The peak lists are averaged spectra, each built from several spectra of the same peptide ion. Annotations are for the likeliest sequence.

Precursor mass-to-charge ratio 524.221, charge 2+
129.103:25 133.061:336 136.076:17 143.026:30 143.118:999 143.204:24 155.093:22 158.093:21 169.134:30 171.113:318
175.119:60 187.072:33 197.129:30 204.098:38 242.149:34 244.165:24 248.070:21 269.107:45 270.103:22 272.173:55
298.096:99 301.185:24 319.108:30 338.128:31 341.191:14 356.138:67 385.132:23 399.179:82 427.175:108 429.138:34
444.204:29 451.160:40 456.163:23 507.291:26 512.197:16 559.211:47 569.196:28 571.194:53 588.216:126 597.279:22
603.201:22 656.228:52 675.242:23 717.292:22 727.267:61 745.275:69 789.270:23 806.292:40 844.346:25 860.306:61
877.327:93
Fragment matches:
133.061: y1+
143.118: a2+
171.113: b2+
187.072: y2-NH3+
204.098: y2+
242.149: b3+
248.070: internal C[Carbamidomethyl]S
269.107: internal MH
270.103: internal HC[Carbamidomethyl]-CO
298.096: internal HC[Carbamidomethyl]
319.108: internal C[Carbamidomethyl]SA
338.128: internal SMH-H2O
356.138: internal SMH
385.132: internal HC[Carbamidomethyl]S
427.175: internal ASMH
429.138: internal MHC[Carbamidomethyl]
451.160: y4+
456.163: internal HC[Carbamidomethyl]SA
571.194: y5-NH3+
588.216: y5+
597.279: b6+
789.270: y7-NH3+
806.292: y7+
844.346: b8+
860.306: y8-NH3+
877.327: y8+
Possible identities:
  GIASMHC[Carbamidomethyl]SAN, very high, 99%
Mods: carbamidomethylation on C7 | Chemical formula: C40H66N14O15S2 | Monoisotopic mass: 1046.4273 Da | Share of listed intensity explained: 76% | Species: Escherichia coli | Order taken from the database: G1-I2, S4-M5, C7-S8

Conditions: Sample source (organism): Escherichia coli. Peptide fragmentation: HCD.